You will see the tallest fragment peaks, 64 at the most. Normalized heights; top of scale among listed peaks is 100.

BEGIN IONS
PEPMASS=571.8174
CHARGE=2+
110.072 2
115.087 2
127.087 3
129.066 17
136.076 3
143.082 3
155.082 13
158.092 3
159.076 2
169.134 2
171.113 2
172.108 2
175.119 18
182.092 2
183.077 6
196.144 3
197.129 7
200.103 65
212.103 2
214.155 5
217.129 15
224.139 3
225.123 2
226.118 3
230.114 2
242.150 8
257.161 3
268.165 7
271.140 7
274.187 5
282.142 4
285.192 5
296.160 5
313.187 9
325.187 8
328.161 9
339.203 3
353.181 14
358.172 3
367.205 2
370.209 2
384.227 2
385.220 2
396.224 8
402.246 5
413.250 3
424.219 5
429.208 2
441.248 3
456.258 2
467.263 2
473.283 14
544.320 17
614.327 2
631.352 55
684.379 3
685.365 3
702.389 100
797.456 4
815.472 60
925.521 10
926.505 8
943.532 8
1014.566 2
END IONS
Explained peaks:
- y7+, 702.389
- b3+, 200.103
- y8+, 815.472
- y6+, 631.352
- y1+, 175.119
- b2+, 129.066
- y5+, 544.320
- y4+, 473.283
- y9-H2O+, 925.521
- internal AQL, 313.187
- b4+, 328.161
- internal QL, 242.150
- y9+, 943.532
- y9-NH3+, 926.505
- internal AAQ, 271.140
- internal QL-CO, 214.155
- y3+, 402.246
- b5-NH3+, 424.219
- y2+, 274.187
- y8-H2O+, 797.456
- y2-NH3+, 257.161
- y7-NH3+, 685.365
- internal SAAQ, 358.172
- b5+, 441.248
- internal AA, 143.082
- y7-H2O+, 684.379
- a5+, 413.250
- y1-NH3+, 158.092
- y3-NH3+, 385.220
- internal ASA-H2O, 212.103
- internal AA-CO, 115.087
- internal ASA, 230.114
- internal AS, 159.076
- y6-NH3+, 614.327
- internal AAQL, 384.227
- y4-NH3+, 456.258
- internal AAQV, 370.209
- y10+, 1014.566
- a3+, 172.108
- b3-H2O+, 182.092
Candidate sequences:
  GAAQLASAAQVR: 99%
Mods: none
Molecular formula: C47H83N17O16
Precursor error: -0.1 ppm
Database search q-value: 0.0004
Precursor neutral mass: 1141.620 Da
Order not shown by the fragments: G1-A2

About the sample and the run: Species in the dataset: Spodoptera frugiperda and Trichoplusia ni. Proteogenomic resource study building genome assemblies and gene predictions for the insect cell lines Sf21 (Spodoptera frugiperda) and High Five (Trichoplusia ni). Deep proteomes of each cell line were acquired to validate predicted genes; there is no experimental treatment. Recorded for this sample: strain: Sf21; material: cells; extract: tryptic peptides, high pH reversed-phase prefractionated; method: MaxQuant Andromeda peak list, HCD FTMS. Cleavage enzyme: trypsin. Fragment peaks have been charge-reduced to 1+ wherever their charge could be determined.